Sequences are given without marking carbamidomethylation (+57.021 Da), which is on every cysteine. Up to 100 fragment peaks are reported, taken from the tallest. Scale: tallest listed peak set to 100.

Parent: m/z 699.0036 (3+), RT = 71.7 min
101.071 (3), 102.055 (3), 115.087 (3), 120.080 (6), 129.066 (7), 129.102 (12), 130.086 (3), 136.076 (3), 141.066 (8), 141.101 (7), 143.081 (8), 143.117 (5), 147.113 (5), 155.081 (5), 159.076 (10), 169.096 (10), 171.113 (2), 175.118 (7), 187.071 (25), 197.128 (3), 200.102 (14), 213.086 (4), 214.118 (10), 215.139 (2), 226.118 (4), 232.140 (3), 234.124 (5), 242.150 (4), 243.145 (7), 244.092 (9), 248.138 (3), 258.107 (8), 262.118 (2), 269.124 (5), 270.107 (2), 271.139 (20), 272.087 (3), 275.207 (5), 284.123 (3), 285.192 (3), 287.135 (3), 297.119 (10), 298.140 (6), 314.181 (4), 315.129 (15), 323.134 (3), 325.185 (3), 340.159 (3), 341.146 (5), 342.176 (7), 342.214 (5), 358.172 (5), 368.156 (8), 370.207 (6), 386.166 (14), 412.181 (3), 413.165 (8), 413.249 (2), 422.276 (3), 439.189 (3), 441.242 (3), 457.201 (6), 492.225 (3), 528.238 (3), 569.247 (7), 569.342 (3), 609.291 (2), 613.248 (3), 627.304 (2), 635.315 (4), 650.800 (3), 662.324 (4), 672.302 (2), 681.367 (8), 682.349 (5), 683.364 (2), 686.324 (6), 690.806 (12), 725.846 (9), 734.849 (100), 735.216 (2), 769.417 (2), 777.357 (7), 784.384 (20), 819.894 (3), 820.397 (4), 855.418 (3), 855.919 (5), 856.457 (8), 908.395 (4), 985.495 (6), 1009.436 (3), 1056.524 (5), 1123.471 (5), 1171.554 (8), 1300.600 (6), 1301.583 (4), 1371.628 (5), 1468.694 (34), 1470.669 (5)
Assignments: 101.071 (int AG-CO), 102.055 (E immonium), 115.087 (int AA-CO), 120.080 (F immonium), 129.066 (int AG), 129.102 (y1-H2O), 130.086 (y1-NH3), 141.101 (int PA-CO), 143.081 (int AA), 143.117 (int AV-CO), 147.113 (y1), 159.076 (a2), 169.096 (int PA), 171.113 (int AV), 187.071 (b2), 197.128 (int VP), 200.102 (int AGA), 214.118 (int AAA), 242.150 (int AAV), 244.092 (int DAG), 258.107 (b3), 271.139 (int AGAA), 275.207 (y2), 287.135 (a4), 297.119 (b4-H2O), 298.140 (int PAE), 315.129 (b4), 358.172 (a5), 368.156 (b5-H2O), 386.166 (b5), 413.165 (int PAED), 422.276 (y3), 439.189 (b6-H2O), 457.201 (b6), 528.238 (b7), 569.342 (y4), 609.291 (b8-H2O), 613.248 (int PAEDAE), 627.304 (b8), 650.800 (y11++), 681.367 (y5-NH3), 686.324 (y12++), 725.846 (y13-H2O++), 734.849 (y13++), 769.417 (y6), 784.384 (y14++), 819.894 (y15++), 820.397 (y15++ M+1), 855.418 (y16++), 855.919 (y16++ M+1), 856.457 (y7), 985.495 (y8), 1056.524 (y9), 1171.554 (y10), 1300.600 (y11), 1371.628 (y12), 1468.694 (y13)
Putative peptide: ADAGAAAVPAEDAESAEFFKK (99%)
PTMs: none
Precursor mass error: -0.8 ppm
Matched intensity: 73%
Backbone bonds with an ion: 18 of 20
Protein's organism: Marchantia polymorpha
Observed mass: 2093.989 Da
Order not fixed by the main ion series: A1-D2, A16-E17

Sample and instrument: The sample was sourced from Marchantia polymorpha. Conditions of this sample: run type: fraction series; material: thallus with rhizoids; pooled conditions: Tak-1, Tak-2, Mpfer-1, Mpmri-1; extract: strong cation exchange fractionation; fraction: SCX fraction 6. Protein digestion was performed with trypsin. Instrument and fragmentation method: Q Exactive Plus, HCD.